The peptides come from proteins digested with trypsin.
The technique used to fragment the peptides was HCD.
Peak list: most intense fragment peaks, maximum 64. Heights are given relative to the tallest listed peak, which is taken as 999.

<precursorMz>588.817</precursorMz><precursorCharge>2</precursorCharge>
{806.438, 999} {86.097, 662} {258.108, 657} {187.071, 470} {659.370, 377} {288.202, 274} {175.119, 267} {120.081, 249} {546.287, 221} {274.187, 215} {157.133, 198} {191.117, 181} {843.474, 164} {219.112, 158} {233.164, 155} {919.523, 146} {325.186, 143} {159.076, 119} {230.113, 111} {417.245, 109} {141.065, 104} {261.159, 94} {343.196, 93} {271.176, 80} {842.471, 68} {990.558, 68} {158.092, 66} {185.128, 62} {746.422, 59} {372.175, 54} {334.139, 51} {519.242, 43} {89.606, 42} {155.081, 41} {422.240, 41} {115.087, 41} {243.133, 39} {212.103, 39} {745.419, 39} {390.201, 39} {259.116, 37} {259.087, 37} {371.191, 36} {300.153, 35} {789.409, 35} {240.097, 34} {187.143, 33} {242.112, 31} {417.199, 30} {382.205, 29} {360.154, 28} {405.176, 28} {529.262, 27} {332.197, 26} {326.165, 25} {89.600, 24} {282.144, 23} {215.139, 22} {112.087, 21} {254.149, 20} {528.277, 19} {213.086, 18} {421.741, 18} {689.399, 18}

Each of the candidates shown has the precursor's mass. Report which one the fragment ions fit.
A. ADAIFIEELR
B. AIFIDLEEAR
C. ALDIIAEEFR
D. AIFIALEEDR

ADAIFIEELR (A).

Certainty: 0.99
Peaks accounted for: Imm-L/I = 86.10 | Imm-R-17 = 112.09 | Imm-F = 120.08 | int(AI-28) = 157.13 | y1-17 = 158.09 | a2 = 159.08 | y1 = 175.12 | int(AI) = 185.13 | b2 = 187.07 | int(IE-28) = 215.14 | a3 = 230.11 | int(IF-28) = 233.16 | b3-18 = 240.10 | int(IE) = 243.13 | b3 = 258.11 | int(IF) = 261.16 | y2-17 = 271.18 | y2 = 288.20 | int(DAI) = 300.15 | int(AIF) = 332.20 | a4 = 343.20 | b4 = 371.19 | int(IEE) = 372.18 | int(FIE) = 390.20 | y3 = 417.25 | int(FIEE) = 519.24 | y4-18 = 528.28 | y4-17 = 529.26 | y4 = 546.29 | y5 = 659.37 | y6-17 = 789.41 | y6 = 806.44 | y7 = 919.52 | y8 = 990.56